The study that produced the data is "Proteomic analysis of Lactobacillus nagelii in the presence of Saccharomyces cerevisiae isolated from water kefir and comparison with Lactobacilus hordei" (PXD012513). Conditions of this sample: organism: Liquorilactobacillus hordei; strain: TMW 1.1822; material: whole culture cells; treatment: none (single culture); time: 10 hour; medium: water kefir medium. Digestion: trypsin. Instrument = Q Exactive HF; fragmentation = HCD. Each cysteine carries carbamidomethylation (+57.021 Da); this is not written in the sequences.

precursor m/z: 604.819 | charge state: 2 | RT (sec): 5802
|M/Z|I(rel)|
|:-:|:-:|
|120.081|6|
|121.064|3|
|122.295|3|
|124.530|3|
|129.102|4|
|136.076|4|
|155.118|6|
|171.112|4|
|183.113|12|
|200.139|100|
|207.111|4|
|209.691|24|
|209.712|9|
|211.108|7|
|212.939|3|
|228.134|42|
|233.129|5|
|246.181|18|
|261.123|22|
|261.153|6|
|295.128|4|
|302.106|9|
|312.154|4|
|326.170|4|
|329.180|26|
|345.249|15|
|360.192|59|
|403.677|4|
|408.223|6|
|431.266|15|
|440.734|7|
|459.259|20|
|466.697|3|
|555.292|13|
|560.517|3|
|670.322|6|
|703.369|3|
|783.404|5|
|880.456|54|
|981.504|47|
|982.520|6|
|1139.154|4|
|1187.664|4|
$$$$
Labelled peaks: a2 (200.139) | y7 (880.456) | y8 (981.504) | b2 (228.134) | b3 (329.180) | y4 (555.292) | y7++ (440.734) | b2-NH3 (211.108) | y5 (670.322) | imm. F (120.081) | y3 (408.223) | y2 (261.153) | y6 (783.404) | b3-NH3 (312.154) | int PID (326.170) | y1-H2O (129.102)
Peptide call: NITPIDFFNK
P(correct): 99%
Modifications: none | Chemical formula: C57H85N13O16 | Calculated mass: 1207.6237 Da | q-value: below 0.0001 | Organism: Liquorilactobacillus hordei | Order taken from the database: N1-I2, N9-K10